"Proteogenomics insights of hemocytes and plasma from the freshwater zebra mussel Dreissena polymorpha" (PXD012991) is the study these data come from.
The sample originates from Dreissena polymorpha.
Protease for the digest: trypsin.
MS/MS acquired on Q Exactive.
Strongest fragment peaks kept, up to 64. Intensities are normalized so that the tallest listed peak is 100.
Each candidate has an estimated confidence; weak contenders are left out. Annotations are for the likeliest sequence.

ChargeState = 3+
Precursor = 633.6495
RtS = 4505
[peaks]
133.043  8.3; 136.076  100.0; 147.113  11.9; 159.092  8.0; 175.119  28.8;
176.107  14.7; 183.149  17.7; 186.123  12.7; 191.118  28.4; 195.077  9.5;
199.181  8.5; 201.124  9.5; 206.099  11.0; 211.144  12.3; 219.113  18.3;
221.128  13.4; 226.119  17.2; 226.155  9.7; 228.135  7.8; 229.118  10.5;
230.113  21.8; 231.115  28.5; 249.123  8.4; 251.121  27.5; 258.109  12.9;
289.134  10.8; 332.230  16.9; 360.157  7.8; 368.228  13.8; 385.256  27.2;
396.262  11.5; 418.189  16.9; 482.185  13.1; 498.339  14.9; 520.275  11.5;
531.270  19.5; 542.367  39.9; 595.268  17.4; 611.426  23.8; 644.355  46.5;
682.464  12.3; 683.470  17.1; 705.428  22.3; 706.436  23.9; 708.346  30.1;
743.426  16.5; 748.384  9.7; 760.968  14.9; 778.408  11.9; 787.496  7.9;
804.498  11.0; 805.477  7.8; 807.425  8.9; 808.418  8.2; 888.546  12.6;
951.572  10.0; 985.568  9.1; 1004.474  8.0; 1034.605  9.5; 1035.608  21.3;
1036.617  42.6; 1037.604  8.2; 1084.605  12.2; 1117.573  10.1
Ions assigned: 175.119 = y1, 482.185 = y3, 595.268 = y4, 708.346 = y5, 807.425 = y6, 418.189 = y3-CH4SO, 531.270 = y4-CH4SO, 644.355 = y5-CH4SO, 743.426 = y6-CH4SO, 133.043 = immonium C(cam), 136.076 = immonium Y
Interpretation: IGVELTDSNYVLLC[Carbamidomethyl]M[Oxidation]R [0.90]
Formula: C81H135N21O27S2
Precursor mass error: -0.6 ppm
Explained intensity: 28%
From protein: phosphoenolpyruvate carboxykinase (GTP) (DPMN_174514, A0A9D4E6I1)
Residues: 174-189
Protein's organism: Dreissena polymorpha
Residues whose order the peaks leave open: I1-Y10, C14-M15
Likely interfering peptide: FTEPPKLVGNMALLPLR (3+, m/z 632.70): 249.123 = b2, 385.256 = y3, 498.339 = y4, 611.426 = y5, 682.464 = y6